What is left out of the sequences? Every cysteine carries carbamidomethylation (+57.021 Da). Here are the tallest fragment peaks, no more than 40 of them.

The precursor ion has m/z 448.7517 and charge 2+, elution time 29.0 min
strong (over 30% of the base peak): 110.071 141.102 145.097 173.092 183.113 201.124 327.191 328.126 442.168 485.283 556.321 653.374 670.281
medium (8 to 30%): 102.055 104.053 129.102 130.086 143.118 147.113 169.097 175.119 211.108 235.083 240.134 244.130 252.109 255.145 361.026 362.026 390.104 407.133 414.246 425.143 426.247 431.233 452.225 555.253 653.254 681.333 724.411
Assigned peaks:
141.10,internal AP-CO
145.10,a2
169.10,internal AP
173.09,b2
175.12,y1
240.13,internal AAP
244.13,b3
255.15,y2-NH3
327.19,y7 2+
414.25,y4
485.28,y5
556.32,y6
653.37,y7
724.41,y8
Possible sequences: {"TAAPAAAAPR": "firm, 99%"}
Precursor error: +1.4 ppm | Intensity explained: 47% | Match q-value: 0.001 | From protein: PPM-type phosphatase domain-containing protein (A0A8R2LXC6) | Protein positions: 1745-1754 | Protein's organism: Bombyx mori

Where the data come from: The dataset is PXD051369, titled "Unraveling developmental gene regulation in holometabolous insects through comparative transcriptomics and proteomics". Taxon: Bombyx mori. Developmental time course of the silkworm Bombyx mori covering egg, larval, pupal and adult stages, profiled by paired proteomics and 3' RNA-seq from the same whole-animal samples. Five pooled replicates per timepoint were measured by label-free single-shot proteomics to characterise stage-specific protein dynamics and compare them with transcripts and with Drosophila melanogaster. The sample: material: whole animal; time: egg, freshly laid (white); stage: egg. The digestion used trypsin. Instrument: Orbitrap Exploris 480, HCD.